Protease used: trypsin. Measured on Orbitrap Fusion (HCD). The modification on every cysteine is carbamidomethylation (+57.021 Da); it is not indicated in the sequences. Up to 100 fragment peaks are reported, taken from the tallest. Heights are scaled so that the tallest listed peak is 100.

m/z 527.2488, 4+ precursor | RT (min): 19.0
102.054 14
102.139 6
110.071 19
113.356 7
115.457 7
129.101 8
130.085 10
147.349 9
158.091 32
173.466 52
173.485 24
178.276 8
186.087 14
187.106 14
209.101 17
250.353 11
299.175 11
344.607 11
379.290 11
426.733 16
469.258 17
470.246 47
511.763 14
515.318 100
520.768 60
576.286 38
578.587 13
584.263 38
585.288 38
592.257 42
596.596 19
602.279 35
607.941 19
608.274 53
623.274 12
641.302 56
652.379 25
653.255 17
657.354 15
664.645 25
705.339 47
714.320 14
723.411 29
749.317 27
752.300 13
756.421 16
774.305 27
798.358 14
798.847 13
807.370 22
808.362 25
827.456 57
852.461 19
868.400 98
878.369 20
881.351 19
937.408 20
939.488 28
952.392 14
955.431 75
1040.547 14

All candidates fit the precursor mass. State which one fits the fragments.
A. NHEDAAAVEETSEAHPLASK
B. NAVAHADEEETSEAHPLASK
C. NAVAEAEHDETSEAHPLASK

B, peptide NAVAHADEEETSEAHPLASK.

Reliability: very high
Annotation: 102.054: immonium E, 110.071: immonium H, 129.101: y1-18, 130.085: y1-17, 158.091: a2, 186.087: b2, 426.733: y8^2, 470.246: y9^2, 511.763: y10-18^2, 515.318: y5, 520.768: y10^2, 576.286: y11-18^2, 584.263: y16^3, 585.288: y11^2, 607.941: y17^3, 641.302: y12-17^2, 652.379: y6, 664.645: y19^3, 705.339: y13-18^2, 723.411: y7, 798.358: y15-18^2, 798.847: y15-17^2, 807.370: y15^2, 808.362: b8, 852.461: y8, 937.408: b9, 939.488: y9, 1040.547: y10